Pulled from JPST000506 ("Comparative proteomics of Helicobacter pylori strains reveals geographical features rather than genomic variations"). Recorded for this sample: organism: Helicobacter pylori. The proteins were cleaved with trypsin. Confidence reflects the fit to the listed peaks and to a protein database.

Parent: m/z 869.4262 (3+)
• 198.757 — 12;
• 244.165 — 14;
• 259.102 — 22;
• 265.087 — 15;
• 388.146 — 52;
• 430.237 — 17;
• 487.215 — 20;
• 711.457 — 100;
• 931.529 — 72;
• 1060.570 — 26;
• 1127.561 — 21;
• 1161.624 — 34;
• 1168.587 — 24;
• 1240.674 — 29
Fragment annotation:
ion	m/z
y6	711.457
y8 +GY	931.529
y9 +E	1060.570
y10 +T	1161.624
b2 +[Carbamidomethyl]-SN	259.102
b3 +E	388.146
b4 +V	487.215
Putative peptide: [Carbamidomethyl]-SNEVWEC[Carbamidomethyl]LQEITEGYPVLLNR
Match confidence: low, 40%